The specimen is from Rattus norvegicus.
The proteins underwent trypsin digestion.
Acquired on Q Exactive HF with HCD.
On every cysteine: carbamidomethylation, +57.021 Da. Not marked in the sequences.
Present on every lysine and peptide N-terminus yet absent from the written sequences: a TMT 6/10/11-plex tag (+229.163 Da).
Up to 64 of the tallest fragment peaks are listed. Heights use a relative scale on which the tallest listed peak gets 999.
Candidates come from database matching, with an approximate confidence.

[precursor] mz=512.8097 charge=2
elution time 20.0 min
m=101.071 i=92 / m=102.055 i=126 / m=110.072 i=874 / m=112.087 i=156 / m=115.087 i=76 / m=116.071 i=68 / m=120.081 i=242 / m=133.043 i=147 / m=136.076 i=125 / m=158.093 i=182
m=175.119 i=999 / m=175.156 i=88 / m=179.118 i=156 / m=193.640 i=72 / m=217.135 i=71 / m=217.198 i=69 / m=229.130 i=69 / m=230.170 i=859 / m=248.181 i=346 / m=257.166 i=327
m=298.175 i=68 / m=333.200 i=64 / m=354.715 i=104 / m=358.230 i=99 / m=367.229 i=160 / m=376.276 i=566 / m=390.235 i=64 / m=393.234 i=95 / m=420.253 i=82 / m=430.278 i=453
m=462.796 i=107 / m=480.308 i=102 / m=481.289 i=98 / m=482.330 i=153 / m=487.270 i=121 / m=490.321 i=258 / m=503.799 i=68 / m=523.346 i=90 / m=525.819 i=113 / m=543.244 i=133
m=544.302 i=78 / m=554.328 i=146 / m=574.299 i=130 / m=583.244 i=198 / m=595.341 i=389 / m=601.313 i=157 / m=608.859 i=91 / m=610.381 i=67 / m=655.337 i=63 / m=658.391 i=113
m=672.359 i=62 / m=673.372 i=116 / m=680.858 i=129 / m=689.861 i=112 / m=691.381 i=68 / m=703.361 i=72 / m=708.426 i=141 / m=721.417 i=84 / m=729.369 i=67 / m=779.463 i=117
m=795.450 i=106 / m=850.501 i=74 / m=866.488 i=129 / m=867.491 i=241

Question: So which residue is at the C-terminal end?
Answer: That is arginine (R).

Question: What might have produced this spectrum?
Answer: HLDLAAR
Confidence: 98%

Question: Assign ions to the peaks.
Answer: y1 (175.119) | y4 (430.278) | y6 (658.391) | b1 (367.229) | b3 (595.341) | b4 (708.426) | b4^2 (354.715) | b5 (779.463) | b5^2 (390.235) | b6 (850.501) | y1-17 (158.093) | y2-17 (229.130) | immonium H (110.072) | immonium R-17 (112.087) | whole tag (230.170)

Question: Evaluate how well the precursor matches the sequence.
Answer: Theoretical m/z = 512.8087, thus error = +2.0 ppm.

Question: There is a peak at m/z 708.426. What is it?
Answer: The peak at m/z 708.426 belongs to b4, i.e. the first 4 residues (HLDL), charge 1+.

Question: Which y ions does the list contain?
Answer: y1, y4 and y6.

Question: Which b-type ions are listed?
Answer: b1, b3, b4, b5 and b6.